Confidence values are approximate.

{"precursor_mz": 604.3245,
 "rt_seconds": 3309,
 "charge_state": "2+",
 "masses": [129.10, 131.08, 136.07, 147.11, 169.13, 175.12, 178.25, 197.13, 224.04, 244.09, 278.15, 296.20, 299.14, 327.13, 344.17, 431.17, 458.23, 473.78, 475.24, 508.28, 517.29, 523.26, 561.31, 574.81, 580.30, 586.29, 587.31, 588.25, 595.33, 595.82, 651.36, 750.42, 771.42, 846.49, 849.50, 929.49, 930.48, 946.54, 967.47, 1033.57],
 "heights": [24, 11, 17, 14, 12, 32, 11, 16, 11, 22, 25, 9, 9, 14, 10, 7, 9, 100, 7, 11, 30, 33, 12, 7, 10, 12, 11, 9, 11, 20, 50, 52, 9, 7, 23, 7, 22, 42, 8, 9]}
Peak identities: 175.12 is y1 +R | 523.26 is y4 +SFN | 651.36 is y5 +K | 750.42 is y6 +V | 849.50 is y7 +V | 946.54 is y8 +P | 473.78 is y8 2+ | 1033.57 is y9 +S | 517.29 is y9 2+ | 458.23 is b5 | 508.28 is y9-H2O 2+ | 244.09 is b3-H2O | 595.33 is prec-H2O 2+ | 595.82 is prec-NH3 2+ | 169.13 is int(PV-CO) | 197.13 is int(PV) | 296.20 is int(PVV)
Likeliest peptide: SSSPVVKSFNR (firm, 99%)
Chemical formula: C52H86N16O17
Calculated mass: 1206.6357 Da
Cleavages seen: 7 of 10
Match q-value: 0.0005

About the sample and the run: Conditions of this sample: organism: Saccharomyces cerevisiae. Digestion protease: trypsin. The fragmentation method was HCD.